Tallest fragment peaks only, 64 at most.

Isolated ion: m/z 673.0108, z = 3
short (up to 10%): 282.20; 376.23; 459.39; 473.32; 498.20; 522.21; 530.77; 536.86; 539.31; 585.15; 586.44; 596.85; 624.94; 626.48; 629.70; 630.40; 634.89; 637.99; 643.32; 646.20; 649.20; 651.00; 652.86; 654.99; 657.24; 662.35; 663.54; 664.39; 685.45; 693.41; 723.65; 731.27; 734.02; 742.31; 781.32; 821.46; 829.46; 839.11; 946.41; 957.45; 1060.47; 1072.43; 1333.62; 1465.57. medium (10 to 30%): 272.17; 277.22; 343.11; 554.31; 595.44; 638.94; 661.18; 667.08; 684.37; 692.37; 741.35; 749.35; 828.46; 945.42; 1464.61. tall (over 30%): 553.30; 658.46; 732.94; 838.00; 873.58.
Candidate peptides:
1. [TMT6plex]-YEGIGPVDESGMPIAPR [99%]
PTMs: a TMT 6/10/11-plex tag on the N-terminus
Error: -4.1 ppm
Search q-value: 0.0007
Protein match: Vinexin (SORBS3, O60504)
Protein positions: 121-137
Protein's organism: Homo sapiens
Measured neutral mass: 2016.011 Da
Order not fixed by the main ion series: Y1-E2, G3-I4, P6-V7, P16-R17
Matched peaks: y2+ 272.17, y3+ 343.11, y5+ 553.30, y5++ 277.22, y6+ 684.37, y7+ 741.35, y9+ 957.45, y10+ 1072.43, y10++ 536.86, y12++ 634.89, y13++ 663.54, b2+ 522.21, b4+ 692.37, b5+ 749.35, b7+ 945.42, b7++ 473.32, b8+ 1060.47, b8++ 530.77, b9++ 595.44, b10++ 638.94, b11+ 1333.62, b12+ 1464.61, b12++ 732.94, b13++ 781.32, b14++ 838.00, b15++ 873.58, b5-H2O+ 731.27, b10-H2O++ 629.70, b11-H2O++ 658.46, y8+ or b6-H2O+ 828.46, y5+ M+1 554.31, y6+ M+1 685.45, b4+ M+1 693.41, y7+ M+1 742.31, b7+ M+1 946.41, b12+ M+1 1465.57

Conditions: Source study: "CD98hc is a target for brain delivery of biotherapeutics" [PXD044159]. Sample: Homo sapiens. Cleavage enzyme: trypsin. These are CID spectra acquired on Orbitrap Fusion. Low-resolution MS/MS; allow 0.5 m/z on fragment masses.